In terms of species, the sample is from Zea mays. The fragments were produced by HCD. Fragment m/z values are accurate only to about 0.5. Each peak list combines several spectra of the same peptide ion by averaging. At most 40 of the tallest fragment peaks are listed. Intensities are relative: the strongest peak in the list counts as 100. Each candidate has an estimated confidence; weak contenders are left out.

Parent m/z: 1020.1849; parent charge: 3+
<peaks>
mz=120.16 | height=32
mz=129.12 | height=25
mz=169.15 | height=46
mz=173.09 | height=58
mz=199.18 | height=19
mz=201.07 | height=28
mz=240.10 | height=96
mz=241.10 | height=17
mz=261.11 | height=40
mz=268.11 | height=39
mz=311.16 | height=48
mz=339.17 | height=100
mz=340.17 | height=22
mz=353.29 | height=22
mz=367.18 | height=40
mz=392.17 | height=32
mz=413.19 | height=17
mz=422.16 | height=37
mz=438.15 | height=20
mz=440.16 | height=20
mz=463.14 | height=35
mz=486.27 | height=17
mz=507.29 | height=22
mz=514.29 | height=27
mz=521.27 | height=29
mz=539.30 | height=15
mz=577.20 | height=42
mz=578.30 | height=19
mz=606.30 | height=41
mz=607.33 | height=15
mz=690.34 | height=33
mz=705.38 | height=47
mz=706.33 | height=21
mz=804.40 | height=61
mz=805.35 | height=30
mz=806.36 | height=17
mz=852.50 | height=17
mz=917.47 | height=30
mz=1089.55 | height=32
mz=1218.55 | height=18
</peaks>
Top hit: TVPAAVPAVVFLSGGQ(+0.98)SEEEATLNLNAMNK (90%)
PTMs: deamidation on Q16
Calculated monoisotopic mass: 3057.5329 Da
Explained intensity: 44%
Cleavages seen: 12 of 29
Stretches of unproven order: T1-V2, P3-A5, P7-E19, A21-T22, N29-K30
Interpreted peaks: 804.40: y(7), 173.09: a(2), 577.20: y(5), 261.11: y(2), 463.14: y(4), 690.34: y(6), 120.16: imm(F), 392.17: y(3), 1089.55: y(10), 805.35: y(7) isotope, 917.47: y(8), 521.27: b(6)-H2O, 201.07: b(2), 129.12: y(1)-H2O, 440.16: b(5), 578.30: y(5) isotope, 1218.55: y(11), 539.30: b(6)